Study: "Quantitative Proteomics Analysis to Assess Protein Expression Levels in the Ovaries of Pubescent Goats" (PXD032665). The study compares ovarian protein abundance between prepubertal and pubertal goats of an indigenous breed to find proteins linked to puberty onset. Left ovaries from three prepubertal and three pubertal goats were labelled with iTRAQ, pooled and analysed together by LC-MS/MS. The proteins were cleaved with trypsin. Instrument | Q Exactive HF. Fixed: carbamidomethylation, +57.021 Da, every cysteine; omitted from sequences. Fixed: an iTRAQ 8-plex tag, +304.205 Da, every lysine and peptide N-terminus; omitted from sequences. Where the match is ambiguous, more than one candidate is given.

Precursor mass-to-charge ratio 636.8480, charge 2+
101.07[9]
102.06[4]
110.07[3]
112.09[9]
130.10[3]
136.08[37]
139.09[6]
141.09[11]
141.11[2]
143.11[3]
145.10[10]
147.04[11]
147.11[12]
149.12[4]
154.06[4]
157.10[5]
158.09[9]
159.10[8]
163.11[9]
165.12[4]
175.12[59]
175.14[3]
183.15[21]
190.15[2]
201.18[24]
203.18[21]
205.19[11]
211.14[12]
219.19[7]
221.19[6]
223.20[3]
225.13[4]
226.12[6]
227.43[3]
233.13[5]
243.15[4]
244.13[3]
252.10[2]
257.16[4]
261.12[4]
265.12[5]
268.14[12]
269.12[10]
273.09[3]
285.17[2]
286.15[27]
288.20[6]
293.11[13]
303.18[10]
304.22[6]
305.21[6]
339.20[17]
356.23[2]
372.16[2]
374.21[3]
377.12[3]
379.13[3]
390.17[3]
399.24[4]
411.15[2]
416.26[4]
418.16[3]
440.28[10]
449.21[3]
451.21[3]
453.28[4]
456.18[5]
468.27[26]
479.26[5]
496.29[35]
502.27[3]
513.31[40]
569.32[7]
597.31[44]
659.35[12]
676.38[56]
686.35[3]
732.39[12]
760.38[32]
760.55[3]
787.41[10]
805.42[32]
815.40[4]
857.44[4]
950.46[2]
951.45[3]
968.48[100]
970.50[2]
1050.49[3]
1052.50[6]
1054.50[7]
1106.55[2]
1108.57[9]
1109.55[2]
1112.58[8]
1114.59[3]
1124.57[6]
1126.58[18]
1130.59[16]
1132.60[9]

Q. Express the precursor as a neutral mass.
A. It is 1271.681 Da, since (m/z − 1.00728) × 2 gives that value.

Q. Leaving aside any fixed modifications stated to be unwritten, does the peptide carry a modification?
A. Negative.

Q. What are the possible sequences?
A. YEYPIQR (99%)

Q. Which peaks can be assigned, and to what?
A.
- imm Q, 101.07
- imm E, 102.06
- imm R-NH3, 112.09
- imm Y, 136.08
- y1-NH3, 158.09
- y1, 175.12
- int PI-CO, 183.15
- int PI, 211.14
- int YP-CO, 233.13
- y4++, 257.16
- int YP, 261.12
- int EY-CO, 265.12
- y2-H2O, 285.17
- y2-NH3, 286.15
- int EY, 293.11
- y2, 303.18
- tag ion, 305.21
- int PIQ, 339.20
- int EYP-H2O, 372.16
- int YPI, 374.21
- int EYP, 390.17
- y3-NH3, 399.24
- y3, 416.26
- a1, 440.28
- b1, 468.27
- y4-NH3, 496.29
- int YPIQ, 502.27
- y4, 513.31
- a2, 569.32
- b2, 597.31
- y5-NH3, 659.35
- y5, 676.38
- a3, 732.39
- b3, 760.38
- y6-H2O, 787.41
- y6, 805.42
- b4, 857.44
- b5, 970.50

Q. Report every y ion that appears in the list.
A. y1, y2, y3, y4, y5 and y6.